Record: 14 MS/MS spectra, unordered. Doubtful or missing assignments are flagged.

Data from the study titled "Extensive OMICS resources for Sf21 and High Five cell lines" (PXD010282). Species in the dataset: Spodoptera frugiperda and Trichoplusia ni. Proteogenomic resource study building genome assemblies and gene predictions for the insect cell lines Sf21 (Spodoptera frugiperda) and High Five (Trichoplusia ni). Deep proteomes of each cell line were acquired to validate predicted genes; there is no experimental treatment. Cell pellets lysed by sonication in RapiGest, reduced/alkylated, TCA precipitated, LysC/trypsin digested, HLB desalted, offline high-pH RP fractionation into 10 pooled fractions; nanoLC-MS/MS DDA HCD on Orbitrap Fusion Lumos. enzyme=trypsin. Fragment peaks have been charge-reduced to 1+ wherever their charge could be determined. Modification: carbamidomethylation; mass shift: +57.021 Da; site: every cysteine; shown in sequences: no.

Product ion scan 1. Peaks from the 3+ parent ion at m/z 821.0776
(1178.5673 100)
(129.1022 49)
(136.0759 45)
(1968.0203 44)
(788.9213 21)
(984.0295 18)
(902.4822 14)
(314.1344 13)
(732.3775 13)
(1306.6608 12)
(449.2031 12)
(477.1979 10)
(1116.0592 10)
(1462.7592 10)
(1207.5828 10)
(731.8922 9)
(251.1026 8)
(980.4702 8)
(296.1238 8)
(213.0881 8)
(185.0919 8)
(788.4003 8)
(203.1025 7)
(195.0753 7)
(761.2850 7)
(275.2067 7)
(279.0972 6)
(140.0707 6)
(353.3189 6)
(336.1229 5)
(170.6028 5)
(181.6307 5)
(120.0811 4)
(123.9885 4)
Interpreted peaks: 275.2067 is y2+ +KK; 980.4702 is y8+; 1178.5673 is y10+ +PT; 1306.6608 is y11+ +K; 1462.7592 is y13+ +GV; 731.8922 is y13++; 902.4822 is y16++ +DIL; 984.0295 is y17++ +Y; 1116.0592 is y19++ +TY; 129.1022 is y1-H2O+; 213.0881 is b2-H2O+; 314.1344 is b3-H2O+; 477.1979 is b4-H2O+; 732.3775 is b13-H2O++; 203.1025 is a2+; 251.1026 is YD-CO internal; 279.0972 is YD internal; 136.0759 is imm. Y
Plausible peptides:
* ETTYYDILGVKPTCTSDELKK | 0.90

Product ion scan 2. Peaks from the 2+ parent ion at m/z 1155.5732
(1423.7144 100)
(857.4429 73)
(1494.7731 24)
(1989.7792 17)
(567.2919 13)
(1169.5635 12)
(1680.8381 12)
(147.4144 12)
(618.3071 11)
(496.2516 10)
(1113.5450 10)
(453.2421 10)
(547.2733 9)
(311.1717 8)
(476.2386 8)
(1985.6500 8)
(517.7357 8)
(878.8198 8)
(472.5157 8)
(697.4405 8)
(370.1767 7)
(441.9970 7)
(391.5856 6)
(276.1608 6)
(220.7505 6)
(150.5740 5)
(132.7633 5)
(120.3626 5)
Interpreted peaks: 276.1608 is y2+ +EK; 476.2386 is y4+ +AE; 547.2733 is y5+ +A; 618.3071 is y6+ +A; 857.4429 is y9+ +PAA; 1113.5450 is y13+; 1423.7144 is y17+; 1494.7731 is y18+ +A; 311.1717 is PVGG internal
Plausible peptides:
* LSSM[+15.9949]PVGGAAPAAAGGAAPAAAAAEEK | 0.90

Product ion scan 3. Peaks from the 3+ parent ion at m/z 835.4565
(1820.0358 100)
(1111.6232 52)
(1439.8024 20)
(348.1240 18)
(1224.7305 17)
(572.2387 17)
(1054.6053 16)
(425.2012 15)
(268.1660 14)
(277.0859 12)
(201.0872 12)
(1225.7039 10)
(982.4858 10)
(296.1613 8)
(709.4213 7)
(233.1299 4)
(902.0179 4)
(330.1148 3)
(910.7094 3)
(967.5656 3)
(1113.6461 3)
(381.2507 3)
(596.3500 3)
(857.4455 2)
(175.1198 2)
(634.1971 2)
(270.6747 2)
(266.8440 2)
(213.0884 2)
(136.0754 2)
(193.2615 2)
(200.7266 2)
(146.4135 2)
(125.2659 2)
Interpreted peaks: 175.1198 is y1+ +R; 1054.6053 is y9+; 1111.6232 is y10+ +G; 1439.8024 is y13+ +SQL; 1820.0358 is y17+; 296.1613 is b3+ +[-17.0265]-QIA; 425.2012 is b4+ +E; 572.2387 is b5+ +M[+15.9949]; 902.0179 is y17-NH3++; 268.1660 is a3+; 201.0872 is AE internal; 277.0859 is EM[+15.9949] internal; 330.1148 is AEM[+15.9949]-H2O internal; 348.1240 is AEM[+15.9949] internal; 381.2507 is LPGI internal
Plausible peptides:
* [-17.0265]-QIAEM[+15.9949]LPGILSQLGPEGLNQLKR | 0.90

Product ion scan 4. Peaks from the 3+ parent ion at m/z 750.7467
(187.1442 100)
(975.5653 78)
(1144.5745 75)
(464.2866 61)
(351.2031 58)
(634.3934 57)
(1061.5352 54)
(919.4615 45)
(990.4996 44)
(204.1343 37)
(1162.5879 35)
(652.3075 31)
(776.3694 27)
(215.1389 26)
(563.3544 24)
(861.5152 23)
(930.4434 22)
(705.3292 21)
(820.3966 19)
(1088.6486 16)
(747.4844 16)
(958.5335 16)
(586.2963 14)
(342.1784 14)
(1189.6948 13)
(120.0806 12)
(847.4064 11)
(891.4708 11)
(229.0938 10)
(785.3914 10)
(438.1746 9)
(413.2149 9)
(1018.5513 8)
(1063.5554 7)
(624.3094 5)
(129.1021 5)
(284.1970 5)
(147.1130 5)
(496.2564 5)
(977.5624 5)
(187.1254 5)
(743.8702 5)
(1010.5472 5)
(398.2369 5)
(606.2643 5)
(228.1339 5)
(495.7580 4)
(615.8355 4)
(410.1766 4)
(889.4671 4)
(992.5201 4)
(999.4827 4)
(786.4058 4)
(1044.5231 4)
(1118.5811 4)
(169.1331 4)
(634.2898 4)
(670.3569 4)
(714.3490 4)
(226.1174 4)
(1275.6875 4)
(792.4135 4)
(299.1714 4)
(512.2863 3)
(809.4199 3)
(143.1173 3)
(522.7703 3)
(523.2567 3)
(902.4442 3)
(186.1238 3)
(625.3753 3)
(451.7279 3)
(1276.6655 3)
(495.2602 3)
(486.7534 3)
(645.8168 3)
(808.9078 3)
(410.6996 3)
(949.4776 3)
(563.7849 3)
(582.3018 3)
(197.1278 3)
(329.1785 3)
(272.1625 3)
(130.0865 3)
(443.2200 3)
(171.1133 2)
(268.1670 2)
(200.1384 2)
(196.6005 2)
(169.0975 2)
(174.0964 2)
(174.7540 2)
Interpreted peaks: 147.1130 is y1+ +K; 204.1343 is y2+ +G; 351.2031 is y3+ +F; 464.2866 is y4+ +L; 563.3544 is y5+ +V; 634.3934 is y6+ +A; 747.4844 is y7+ +L; 861.5152 is y8+ +N; 975.5653 is y9+ +N; 1088.6486 is y10+ +L; 1189.6948 is y11+ +T; 1018.5513 is y20++; 215.1389 is b2+ +TL; 272.1625 is b3+ +G; 652.3075 is b6+ +ENH; 820.3966 is b8+ +PA; 410.6996 is b8++; 919.4615 is b9+ +V; 990.4996 is b10+ +A; 495.7580 is b10++; 1061.5352 is b11+ +A; 1162.5879 is b12+ +T; 129.1021 is y1-H2O+; 130.0865 is y1-NH3+; 186.1238 is y2-H2O+; 958.5335 is y9-NH3+; 197.1278 is b2-H2O+; 634.2898 is b6-H2O+; 902.4442 is b9-NH3+; 451.7279 is b9-NH3++; 486.7534 is b10-H2O++; 1044.5231 is b11-NH3+; 1144.5745 is b12-H2O+; 743.8702 is b15-NH3++; 187.1442 is a2+; 624.3094 is a6+; 891.4708 is a9+; 143.1173 is LG-CO internal; 169.0975 is PA internal; 171.1133 is LG internal; 200.1384 is LN-CO internal; 228.1339 is LN internal; 229.0938 is NN internal; 268.1670 is PAV internal; 284.1970 is LAV internal; 299.1714 is NLA internal; 342.1784 is LNN internal; 398.2369 is NLAV internal; 413.2149 is NNLA internal; 438.1746 is GENH internal; 120.0806 is imm. F; 496.2564 is b10++ M+1
Plausible peptides:
* TLGENHPAVAATLNNLAVLFGK | 0.99

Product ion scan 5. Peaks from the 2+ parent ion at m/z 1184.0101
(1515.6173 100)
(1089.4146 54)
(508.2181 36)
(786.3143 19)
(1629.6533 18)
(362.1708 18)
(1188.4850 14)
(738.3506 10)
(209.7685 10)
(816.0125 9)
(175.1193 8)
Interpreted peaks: 175.1193 is y1+ +R; 508.2181 is y4+ +MSD; 786.3143 is y6+ +YD; 1089.4146 is y9+ +STD; 1188.4850 is y10+ +V; 1515.6173 is y13+ +PET; 1629.6533 is y14+ +N; 362.1708 is b3+ +TIM[+15.9949]; 738.3506 is b6+ +VNY
Plausible peptides:
* TIM[+15.9949]VNYNPETVSTDYDMSDR | 0.90

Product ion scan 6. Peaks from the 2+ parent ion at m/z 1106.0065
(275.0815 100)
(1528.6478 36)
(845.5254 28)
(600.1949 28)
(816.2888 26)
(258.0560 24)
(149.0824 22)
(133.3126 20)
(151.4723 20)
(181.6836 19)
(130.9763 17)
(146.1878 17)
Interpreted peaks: 1528.6478 is y13+; 275.0815 is b2+ +CN; 258.0560 is b2-NH3+
Plausible peptides:
* CNVPLVLMNSFNTDDDTQK | 0.60

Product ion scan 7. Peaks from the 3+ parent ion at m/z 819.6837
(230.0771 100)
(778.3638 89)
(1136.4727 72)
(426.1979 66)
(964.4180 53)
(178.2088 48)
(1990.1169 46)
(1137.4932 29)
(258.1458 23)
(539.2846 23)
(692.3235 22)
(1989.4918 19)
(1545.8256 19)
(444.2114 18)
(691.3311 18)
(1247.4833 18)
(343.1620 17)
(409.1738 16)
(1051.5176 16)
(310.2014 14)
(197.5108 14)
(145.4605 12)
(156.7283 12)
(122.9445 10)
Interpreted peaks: 691.3311 is y6+; 778.3638 is y7+ +S; 964.4180 is y9+ +GE; 1136.4727 is y11+ +GD; 230.0771 is b2+ +DN; 343.1620 is b3+ +L; 444.2114 is b4+ +T; 258.1458 is y2-NH3+; 1247.4833 is y12-NH3+; 426.1979 is b4-H2O+; 539.2846 is b5-H2O+
Plausible peptides:
* DNLTLWTSDM[+15.9949]QGDGESGETEQK | 0.90

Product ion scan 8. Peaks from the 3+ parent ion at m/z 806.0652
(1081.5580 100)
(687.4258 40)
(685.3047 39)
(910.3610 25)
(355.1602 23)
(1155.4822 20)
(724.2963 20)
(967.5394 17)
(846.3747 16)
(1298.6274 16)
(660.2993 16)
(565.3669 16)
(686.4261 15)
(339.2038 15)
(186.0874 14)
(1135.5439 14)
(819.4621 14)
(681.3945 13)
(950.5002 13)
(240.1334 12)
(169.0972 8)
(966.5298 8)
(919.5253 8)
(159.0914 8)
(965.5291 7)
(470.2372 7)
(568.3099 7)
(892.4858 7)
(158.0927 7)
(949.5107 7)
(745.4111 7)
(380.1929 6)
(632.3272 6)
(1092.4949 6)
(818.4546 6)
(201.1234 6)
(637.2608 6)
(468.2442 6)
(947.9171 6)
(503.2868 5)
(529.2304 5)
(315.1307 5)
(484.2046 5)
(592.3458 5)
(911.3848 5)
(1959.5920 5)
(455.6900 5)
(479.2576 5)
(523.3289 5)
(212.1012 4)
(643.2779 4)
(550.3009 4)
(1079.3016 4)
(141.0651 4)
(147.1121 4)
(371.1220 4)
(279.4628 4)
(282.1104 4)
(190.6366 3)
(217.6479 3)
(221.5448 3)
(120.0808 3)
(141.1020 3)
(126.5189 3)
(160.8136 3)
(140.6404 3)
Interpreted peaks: 147.1121 is y1+ +K; 637.2608 is y5+; 724.2963 is y6+ +S; 910.3610 is y7+ +W; 455.6900 is y7++; 1155.4822 is y10+ +SSA; 568.3099 is b7+; 681.3945 is b8+ +I; 660.2993 is y6-CH4SO+; 846.3747 is y7-CH4SO+; 141.0651 is b2-H2O+; 212.1012 is b3-H2O+; 380.1929 is b5-H2O+; 550.3009 is b7-H2O+; 159.0914 is imm. W
Plausible peptides:
* ASAPAAVILPAADLSSAWSNDNM[+15.9949]K | 0.90

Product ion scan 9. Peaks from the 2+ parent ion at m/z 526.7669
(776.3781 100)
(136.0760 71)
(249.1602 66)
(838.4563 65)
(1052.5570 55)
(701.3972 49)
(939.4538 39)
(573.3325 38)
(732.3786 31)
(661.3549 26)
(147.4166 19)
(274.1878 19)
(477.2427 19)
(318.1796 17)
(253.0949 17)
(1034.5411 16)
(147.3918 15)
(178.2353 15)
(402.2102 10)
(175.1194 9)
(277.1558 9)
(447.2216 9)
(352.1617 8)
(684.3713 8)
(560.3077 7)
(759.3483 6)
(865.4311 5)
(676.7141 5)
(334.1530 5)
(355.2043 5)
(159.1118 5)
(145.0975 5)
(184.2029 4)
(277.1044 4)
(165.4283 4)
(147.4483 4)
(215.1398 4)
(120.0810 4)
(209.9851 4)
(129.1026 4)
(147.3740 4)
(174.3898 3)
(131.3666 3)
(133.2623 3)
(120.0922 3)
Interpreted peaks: 318.1796 is y3+ +NGK; 447.2216 is y4+ +E; 560.3077 is y5+ +I; 661.3549 is y6+ +T; 776.3781 is y7+ +D; 939.4538 is y8+ +Y; 277.1558 is b2+ +LY; 129.1026 is y1-H2O+; 759.3483 is y7-NH3+; 249.1602 is a2+; 215.1398 is TI internal; 136.0760 is imm. Y
Plausible peptides:
* LYDTIENGK | 0.99

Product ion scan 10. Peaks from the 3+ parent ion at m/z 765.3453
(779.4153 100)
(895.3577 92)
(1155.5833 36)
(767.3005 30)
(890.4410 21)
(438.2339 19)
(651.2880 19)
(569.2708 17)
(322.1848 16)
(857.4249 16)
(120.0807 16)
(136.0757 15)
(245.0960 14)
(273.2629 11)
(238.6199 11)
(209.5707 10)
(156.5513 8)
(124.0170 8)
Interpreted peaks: 438.2339 is y3+ +YQK; 569.2708 is y4+ +M; 779.4153 is y6+ +PL; 1155.5833 is y9+ +FTQ; 651.2880 is b6+; 895.3577 is b8+ +DE; 890.4410 is y7-NH3+; 245.0960 is PM[+15.9949] internal; 120.0807 is imm. F; 136.0757 is imm. Y
Plausible peptides:
* NGHNEVDEPM[+15.9949]FTQPLMYQK | 0.90

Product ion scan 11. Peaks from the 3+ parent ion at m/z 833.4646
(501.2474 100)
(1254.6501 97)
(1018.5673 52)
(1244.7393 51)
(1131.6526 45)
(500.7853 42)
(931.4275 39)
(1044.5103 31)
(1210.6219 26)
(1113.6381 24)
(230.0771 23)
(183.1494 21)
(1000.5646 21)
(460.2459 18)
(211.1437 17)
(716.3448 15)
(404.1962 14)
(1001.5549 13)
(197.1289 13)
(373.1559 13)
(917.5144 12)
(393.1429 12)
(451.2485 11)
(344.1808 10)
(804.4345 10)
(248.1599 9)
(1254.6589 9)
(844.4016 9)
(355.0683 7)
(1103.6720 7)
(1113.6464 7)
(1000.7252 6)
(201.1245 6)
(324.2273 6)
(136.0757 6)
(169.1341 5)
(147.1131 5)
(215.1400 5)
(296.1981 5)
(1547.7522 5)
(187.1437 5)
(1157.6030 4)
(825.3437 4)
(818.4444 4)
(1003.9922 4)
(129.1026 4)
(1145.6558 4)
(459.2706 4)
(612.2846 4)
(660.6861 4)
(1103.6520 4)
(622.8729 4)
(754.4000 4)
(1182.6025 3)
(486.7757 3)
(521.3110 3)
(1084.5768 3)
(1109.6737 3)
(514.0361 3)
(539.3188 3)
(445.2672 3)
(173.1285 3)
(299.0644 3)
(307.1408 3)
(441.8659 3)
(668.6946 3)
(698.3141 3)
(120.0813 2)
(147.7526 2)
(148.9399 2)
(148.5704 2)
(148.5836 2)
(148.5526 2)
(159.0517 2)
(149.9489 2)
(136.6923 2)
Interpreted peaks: 147.1131 is y1+ +K; 307.1408 is y2+ +C; 404.1962 is y3+ +P; 501.2474 is y4+ +P; 716.3448 is y6+ +SQ; 844.4016 is y7+ +Q; 931.4275 is y8+ +S; 1044.5103 is y9+ +L; 1157.6030 is y10+ +L; 1254.6501 is y11+ +P; 197.1289 is b2+ +VP; 296.1981 is b3+ +V; 804.4345 is b9+; 917.5144 is b10+ +I; 459.2706 is b10++; 1018.5673 is b11+ +T; 1131.6526 is b12+ +I; 1244.7393 is b13+ +I; 622.8729 is b13++; 129.1026 is y1-H2O+; 612.2846 is y5-NH3+; 1000.5646 is b11-H2O+; 500.7853 is b11-H2O++; 1113.6381 is b12-H2O+; 169.1341 is a2+; 1103.6520 is a12+; 173.1285 is LS-CO internal; 183.1494 is IP-CO internal; 187.1437 is IT-CO internal; 201.1245 is LS internal; 211.1437 is IP internal; 215.1400 is IT internal; 324.2273 is IIP internal; 539.3188 is PLLSQ internal
Plausible peptides:
* VPVIGGHSGITIIPLLSQSQPPCK | 0.99

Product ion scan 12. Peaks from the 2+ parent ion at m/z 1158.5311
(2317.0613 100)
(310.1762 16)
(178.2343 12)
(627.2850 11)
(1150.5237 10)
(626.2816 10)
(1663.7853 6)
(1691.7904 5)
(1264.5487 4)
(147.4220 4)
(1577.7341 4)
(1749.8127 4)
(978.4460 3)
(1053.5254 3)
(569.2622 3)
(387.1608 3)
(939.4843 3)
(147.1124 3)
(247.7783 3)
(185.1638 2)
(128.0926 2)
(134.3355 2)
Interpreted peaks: 147.1124 is y1+ +K; 310.1762 is y2+ +Y; 569.2622 is y5+ +GSD; 626.2816 is y6+ +G; 939.4843 is y9+ +SLI; 1053.5254 is y11+ +GG; 387.1608 is b3+ +RDD
Plausible peptides:
* RDDNVCNFLEGGSLIGGSDYK | 0.90

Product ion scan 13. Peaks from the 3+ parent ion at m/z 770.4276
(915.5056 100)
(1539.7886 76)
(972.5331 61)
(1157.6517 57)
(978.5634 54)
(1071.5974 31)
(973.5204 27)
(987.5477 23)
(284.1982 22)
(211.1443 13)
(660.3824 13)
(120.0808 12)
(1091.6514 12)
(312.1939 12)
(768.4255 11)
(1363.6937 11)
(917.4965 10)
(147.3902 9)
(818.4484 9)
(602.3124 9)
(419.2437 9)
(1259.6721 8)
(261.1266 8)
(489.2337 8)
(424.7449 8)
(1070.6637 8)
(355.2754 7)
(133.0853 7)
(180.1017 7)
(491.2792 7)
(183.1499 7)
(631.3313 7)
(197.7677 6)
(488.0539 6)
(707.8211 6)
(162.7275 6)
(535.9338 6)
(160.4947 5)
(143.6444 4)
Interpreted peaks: 419.2437 is y3+ +PFR; 660.3824 is y6+ +GLA; 818.4484 is y8+ +GT; 915.5056 is y9+ +P; 972.5331 is y10+ +G; 1071.5974 is y11+ +V; 211.1443 is b2+ +LP; 768.4255 is b7+; 978.5634 is b9+ +PI; 1091.6514 is b10+ +I; 183.1499 is a2+; 261.1266 is IM[+15.9949] internal; 312.1939 is TPI internal; 120.0808 is imm. F
Plausible peptides:
* LPLQSQTPIIM[+15.9949]VGPGTGLAPFR | 0.90

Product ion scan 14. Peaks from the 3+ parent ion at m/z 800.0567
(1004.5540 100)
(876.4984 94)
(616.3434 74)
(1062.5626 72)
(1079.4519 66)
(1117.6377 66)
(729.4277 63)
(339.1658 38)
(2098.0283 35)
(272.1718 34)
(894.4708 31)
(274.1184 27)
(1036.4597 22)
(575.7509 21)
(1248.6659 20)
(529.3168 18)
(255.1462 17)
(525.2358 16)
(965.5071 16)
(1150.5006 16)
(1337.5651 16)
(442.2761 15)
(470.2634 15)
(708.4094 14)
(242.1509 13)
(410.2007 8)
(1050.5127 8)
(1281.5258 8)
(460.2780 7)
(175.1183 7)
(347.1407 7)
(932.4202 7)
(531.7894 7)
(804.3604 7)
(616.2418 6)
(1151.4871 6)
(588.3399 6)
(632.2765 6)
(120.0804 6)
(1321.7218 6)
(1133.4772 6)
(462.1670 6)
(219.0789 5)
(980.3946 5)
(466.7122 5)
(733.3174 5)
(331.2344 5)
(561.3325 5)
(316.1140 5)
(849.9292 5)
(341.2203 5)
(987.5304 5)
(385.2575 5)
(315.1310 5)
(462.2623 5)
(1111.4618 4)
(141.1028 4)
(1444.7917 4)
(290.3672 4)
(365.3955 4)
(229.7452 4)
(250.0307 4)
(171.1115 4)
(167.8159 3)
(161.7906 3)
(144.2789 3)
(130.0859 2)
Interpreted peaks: 175.1183 is y1+ +R; 272.1718 is y2+ +P; 385.2575 is y3+ +L; 442.2761 is y4+ +G; 529.3168 is y5+ +S; 616.3434 is y6+ +S; 729.4277 is y7+ +I; 876.4984 is y8+ +F; 1004.5540 is y9+ +Q; 1117.6377 is y10+ +L; 1248.6659 is y11+ +M; 171.1115 is b2+ +VA; 632.2765 is b6+; 733.3174 is b7+ +T; 804.3604 is b8+ +A; 932.4202 is b9+ +Q; 1079.4519 is b10+ +M[+15.9949]; 1150.5006 is b11+ +A; 1281.5258 is b12+ +M; 255.1462 is y2-NH3+; 987.5304 is y9-NH3+; 1133.4772 is b11-NH3+; 219.0789 is AM[+15.9949] internal; 242.1509 is LQ internal; 315.1310 is QDA internal; 347.1407 is AM[+15.9949]Q internal; 462.1670 is AM[+15.9949]QD internal; 120.0804 is imm. F
Plausible peptides:
* VAM[+15.9949]QDATAQM[+15.9949]AMLQFISSGLPR | 0.99